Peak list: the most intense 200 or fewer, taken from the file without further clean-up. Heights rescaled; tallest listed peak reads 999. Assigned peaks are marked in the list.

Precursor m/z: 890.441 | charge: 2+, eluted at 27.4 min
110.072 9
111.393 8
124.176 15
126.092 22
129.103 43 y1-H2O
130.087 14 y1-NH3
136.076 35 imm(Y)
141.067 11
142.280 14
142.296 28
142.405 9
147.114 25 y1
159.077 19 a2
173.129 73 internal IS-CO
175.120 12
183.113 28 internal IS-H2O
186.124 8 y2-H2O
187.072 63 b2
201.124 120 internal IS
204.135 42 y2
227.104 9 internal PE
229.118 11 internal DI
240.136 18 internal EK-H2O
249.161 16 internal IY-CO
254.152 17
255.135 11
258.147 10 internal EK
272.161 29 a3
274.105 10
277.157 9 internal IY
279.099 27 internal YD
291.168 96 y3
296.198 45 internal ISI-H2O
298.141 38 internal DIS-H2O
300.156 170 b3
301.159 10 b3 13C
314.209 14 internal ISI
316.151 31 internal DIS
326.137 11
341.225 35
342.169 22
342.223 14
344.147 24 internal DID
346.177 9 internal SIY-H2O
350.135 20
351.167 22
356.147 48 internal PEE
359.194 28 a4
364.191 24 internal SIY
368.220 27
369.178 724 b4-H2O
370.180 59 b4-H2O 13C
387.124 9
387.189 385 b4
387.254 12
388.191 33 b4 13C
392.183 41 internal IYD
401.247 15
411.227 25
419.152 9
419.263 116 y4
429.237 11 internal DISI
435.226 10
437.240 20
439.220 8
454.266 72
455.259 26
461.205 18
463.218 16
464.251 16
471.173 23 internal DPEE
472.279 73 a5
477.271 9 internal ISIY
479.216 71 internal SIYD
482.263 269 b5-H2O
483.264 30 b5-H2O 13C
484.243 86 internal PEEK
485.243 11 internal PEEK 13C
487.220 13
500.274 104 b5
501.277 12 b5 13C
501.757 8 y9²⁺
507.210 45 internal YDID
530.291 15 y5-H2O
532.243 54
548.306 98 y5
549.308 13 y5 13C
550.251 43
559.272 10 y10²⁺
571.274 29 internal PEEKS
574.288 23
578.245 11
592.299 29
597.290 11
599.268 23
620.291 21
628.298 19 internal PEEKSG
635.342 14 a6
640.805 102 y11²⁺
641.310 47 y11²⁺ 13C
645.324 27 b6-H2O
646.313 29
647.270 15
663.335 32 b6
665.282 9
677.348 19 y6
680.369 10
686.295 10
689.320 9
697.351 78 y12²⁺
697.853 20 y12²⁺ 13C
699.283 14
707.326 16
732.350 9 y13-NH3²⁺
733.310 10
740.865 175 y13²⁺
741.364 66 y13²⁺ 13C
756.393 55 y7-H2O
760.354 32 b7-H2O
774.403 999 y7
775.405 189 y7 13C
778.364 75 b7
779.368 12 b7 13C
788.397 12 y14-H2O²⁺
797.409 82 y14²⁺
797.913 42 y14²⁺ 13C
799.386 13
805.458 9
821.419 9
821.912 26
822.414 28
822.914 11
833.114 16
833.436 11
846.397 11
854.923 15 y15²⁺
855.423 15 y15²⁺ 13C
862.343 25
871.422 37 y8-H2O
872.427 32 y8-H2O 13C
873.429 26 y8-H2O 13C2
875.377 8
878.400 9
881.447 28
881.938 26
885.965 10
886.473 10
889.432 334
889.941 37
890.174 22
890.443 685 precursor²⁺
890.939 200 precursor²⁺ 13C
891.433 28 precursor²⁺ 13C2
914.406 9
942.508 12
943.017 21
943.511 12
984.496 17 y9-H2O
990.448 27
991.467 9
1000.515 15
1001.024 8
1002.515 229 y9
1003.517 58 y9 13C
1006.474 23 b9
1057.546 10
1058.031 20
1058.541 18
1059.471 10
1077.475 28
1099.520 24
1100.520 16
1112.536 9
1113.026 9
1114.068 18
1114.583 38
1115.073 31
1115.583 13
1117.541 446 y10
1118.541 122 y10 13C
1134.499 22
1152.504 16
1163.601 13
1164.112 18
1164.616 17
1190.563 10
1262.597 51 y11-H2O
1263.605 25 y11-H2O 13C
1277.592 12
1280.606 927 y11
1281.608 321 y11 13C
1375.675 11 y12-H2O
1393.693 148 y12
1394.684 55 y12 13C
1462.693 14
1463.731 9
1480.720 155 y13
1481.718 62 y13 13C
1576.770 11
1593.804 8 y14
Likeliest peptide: ADISIYDIDPEEKSGK (confidence 99%)
PTMs: none; Calculated mass: 1778.8574 Da; Explained intensity: 82%; Observed mass: 1778.867 Da

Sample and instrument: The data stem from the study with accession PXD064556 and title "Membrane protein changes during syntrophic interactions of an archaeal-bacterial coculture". Species in the dataset: Nitratidesulfovibrio vulgaris str. Hildenborough and Methanococcus maripaludis S2. Sample details: material: whole cells; medium: CCMA medium, anaerobic, 37 °C; time: stationary phase. Digested with trypsin. Which instrument and fragmentation? Orbitrap Exploris 480 and HCD.